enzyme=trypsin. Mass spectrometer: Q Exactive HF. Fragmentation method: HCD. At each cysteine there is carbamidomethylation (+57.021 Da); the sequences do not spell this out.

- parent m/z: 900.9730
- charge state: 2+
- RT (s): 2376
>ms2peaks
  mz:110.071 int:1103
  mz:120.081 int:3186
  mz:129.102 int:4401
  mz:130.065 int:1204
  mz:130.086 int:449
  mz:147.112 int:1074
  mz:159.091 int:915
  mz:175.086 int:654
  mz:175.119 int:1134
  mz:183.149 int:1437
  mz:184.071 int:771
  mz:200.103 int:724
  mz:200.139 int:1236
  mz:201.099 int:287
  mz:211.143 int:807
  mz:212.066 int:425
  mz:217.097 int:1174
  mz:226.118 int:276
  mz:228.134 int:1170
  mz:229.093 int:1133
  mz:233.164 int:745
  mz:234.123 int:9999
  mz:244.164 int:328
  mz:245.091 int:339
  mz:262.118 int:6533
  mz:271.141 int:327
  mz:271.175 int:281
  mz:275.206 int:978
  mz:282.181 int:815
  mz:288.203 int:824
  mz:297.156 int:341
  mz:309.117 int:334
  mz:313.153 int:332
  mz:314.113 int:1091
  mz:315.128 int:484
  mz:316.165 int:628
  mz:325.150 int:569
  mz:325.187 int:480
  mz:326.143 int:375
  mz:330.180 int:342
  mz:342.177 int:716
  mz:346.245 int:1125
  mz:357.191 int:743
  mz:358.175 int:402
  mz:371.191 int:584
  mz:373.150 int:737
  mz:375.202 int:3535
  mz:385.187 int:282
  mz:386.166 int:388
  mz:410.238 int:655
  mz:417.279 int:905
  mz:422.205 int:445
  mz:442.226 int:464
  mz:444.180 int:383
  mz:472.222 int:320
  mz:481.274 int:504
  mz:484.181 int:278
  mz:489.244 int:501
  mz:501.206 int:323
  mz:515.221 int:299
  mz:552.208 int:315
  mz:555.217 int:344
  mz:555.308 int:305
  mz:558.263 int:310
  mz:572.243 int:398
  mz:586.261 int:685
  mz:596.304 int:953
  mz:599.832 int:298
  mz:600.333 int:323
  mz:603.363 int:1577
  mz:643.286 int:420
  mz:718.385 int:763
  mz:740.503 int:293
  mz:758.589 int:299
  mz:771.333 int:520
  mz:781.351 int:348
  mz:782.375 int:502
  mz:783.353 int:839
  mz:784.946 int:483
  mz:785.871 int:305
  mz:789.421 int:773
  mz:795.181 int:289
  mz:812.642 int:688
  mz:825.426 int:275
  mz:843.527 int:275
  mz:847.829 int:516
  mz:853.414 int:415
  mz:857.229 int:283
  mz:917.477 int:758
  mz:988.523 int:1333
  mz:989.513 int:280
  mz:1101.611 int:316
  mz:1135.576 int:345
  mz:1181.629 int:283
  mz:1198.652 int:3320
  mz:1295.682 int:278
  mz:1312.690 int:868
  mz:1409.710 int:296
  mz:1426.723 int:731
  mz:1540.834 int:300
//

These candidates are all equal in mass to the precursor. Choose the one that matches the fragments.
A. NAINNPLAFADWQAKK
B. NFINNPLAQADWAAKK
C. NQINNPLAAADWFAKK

B, namely NFINNPLAQADWAAKK.

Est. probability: 0.99
Fragment matches:
234.123  a2
262.118  b2
129.102  y1-18
375.202  b3
1198.652  y11
120.081  immonium F
603.363  y5
183.149  internal PL-28
988.523  y9
200.139  internal AK
228.134  internal IN
229.093  internal NN
346.245  y3
147.112  y1
275.206  y2
596.304  internal PLAQAD
159.091  immonium W
417.279  y4
1312.690  y12
282.181  internal PLA
211.143  internal PL
789.421  y7
718.385  y6
917.477  y8
357.191  b3-18
373.150  internal ADW
1426.723  y13
200.103  internal AQ
342.177  internal INN
586.261  b5-17
410.238  internal PLAQ
481.274  internal PLAQA
489.244  b4
315.128  internal QAD
325.187  internal NPL
130.086  y1-17
358.175  b3-17
386.166  internal AQAD
326.143  internal NNP
245.091  b2-17
271.141  internal AQA
600.333  y11(2+)+i
501.206  internal QADW
472.222  b4-17
1101.611  y10
599.832  y11(2+)
1409.710  y13-17
201.099  internal NN-28
1181.629  y11-17
271.175  internal AAK
1295.682  y12-17